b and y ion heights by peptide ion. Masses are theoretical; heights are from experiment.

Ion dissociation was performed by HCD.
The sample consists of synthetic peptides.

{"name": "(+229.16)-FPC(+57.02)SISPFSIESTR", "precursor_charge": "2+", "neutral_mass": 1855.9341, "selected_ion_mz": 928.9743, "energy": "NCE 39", "mass_to_charge": [175.119, 276.167, 363.199, 377.239, 474.291, 492.241, 605.325, 634.322, 692.357, 721.354, 740.859, 834.438, 839.426, 921.470, 936.479, 1023.511, 1136.595, 1165.591, 1223.627, 1252.623, 1365.707, 1383.657, 1480.710], "intensity": [23, 6, 31, 100, 3, 6, 4, 7, 7, 14, 1, 12, 2, 18, 20, 16, 5, 3, 9, 3, 1, 5, 30], "label": ["y1", "y2", "y3", "b1", "b2", "y4", "y5", "b3", "y6", "b4", "y13 2+", "b5", "y7", "b6", "y8", "y9", "y10", "b8", "y11", "b9", "b10", "y12", "y13"]}

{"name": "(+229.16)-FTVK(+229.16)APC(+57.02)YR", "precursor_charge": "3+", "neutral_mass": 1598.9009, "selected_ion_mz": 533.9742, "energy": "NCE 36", "mass_to_charge": [175.119, 338.182, 377.239, 467.810, 478.286, 498.213, 503.328, 512.284, 551.855, 561.818, 577.355, 595.266, 612.342, 631.870, 666.303, 713.402, 934.613, 1023.561, 1122.629, 1223.677], "intensity": [49, 9, 22, 66, 18, 2, 100, 11, 3, 16, 10, 28, 48, 56, 21, 33, 2, 8, 4, 4], "label": ["y1", "y2", "b1", "b4 2+", "b2", "y3", "b5 2+", "y6 2+", "b6 2+", "y7 2+", "b3", "y4", "y8 2+", "b7 2+", "y5", "b8 2+", "b4", "y6", "y7", "y8"]}

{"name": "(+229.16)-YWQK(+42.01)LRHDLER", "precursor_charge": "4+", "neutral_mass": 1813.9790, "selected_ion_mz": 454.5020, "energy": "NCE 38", "mass_to_charge": [175.119, 304.162, 313.510, 335.169, 393.234, 413.220, 417.246, 469.762, 532.273, 554.815, 573.835, 579.313, 618.844, 669.331, 699.878, 707.371, 711.884, 756.420], "intensity": [69, 17, 3, 12, 100, 20, 67, 66, 25, 69, 8, 30, 22, 22, 3, 16, 2, 3], "label": ["y1", "y2", "y7 3+", "y5 2+", "b1", "y6 2+", "y3", "y7 2+", "y4", "y8 2+", "b6 2+", "b2", "y9 2+", "y5", "b8 2+", "b3", "y10 2+", "b9 2+"]}

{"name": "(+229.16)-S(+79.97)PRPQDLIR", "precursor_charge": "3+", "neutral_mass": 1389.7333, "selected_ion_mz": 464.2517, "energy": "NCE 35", "mass_to_charge": [175.119, 288.203, 325.665, 371.216, 397.169, 401.287, 449.267, 495.734, 497.793, 516.314, 552.276, 608.818, 644.373, 741.425], "intensity": [17, 1, 26, 6, 32, 17, 1, 9, 100, 4, 3, 1, 3, 32], "label": ["y1", "y2", "b3 2+", "y6 2+", "b1", "y3", "y7 2+", "b6 2+", "y8 2+", "y4", "b7 2+", "b8 2+", "y5", "y6"]}

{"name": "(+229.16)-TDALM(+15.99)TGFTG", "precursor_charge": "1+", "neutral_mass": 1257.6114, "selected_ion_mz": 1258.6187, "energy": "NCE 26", "mass_to_charge": [331.218, 446.245, 482.225, 517.282, 629.260, 630.366, 742.344, 777.401, 878.449, 928.408, 935.471, 1082.539, 1183.587], "intensity": [10, 70, 2, 41, 3, 100, 2, 68, 48, 2, 37, 78, 54], "label": ["b1", "b2", "y5", "b3", "y6", "b4", "y7", "b5", "b6", "y9", "b7", "b8", "b9"]}